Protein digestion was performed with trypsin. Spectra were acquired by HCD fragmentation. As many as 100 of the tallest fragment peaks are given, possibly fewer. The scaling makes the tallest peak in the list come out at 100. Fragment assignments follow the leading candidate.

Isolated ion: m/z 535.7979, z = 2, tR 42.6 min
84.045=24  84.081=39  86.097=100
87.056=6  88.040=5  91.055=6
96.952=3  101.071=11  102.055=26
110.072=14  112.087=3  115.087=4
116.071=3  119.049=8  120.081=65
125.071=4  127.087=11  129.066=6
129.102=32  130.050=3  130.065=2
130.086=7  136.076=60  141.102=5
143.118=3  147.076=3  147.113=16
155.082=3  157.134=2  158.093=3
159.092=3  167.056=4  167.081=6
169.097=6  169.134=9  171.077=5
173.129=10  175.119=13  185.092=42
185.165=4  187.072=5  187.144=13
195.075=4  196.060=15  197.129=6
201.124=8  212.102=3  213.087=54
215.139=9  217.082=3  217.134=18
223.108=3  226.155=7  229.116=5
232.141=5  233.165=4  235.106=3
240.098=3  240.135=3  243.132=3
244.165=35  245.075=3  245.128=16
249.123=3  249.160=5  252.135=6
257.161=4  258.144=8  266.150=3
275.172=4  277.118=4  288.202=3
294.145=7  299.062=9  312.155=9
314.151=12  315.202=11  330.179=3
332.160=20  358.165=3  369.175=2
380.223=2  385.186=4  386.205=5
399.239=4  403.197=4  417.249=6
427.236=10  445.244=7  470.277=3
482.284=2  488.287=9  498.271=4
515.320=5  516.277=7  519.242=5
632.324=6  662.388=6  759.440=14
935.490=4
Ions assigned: 84.081 -> imm K-NH3, 86.097 -> imm L/I, 88.040 -> a1, 120.081 -> imm F, 129.102 -> y1-H2O, 130.086 -> y1-NH3, 147.113 -> y1, 185.092 -> a2, 195.075 -> b2-H2O, 213.087 -> b2, 226.155 -> y2-H2O, 244.165 -> y2, 249.160 -> y5-H2O++, 294.145 -> b3-H2O, 312.155 -> b3, 314.151 -> internal PFS-H2O, 315.202 -> y3, 332.160 -> internal PFS, 380.223 -> y7++, 445.244 -> internal PFSL, 515.320 -> y5, 662.388 -> y6, 759.440 -> y7
Ranked matches:
1. DPVPFSLAPK - secure
PTMs: none | Elemental formula: C51H79N11O14 | Calculated monoisotopic mass: 1069.5808 Da | Intensity explained: 49% | Backbone bonds with an ion: 7 of 9 | Observed mass: 1069.581 Da | Order taken from the database: D1-P2, S6-L7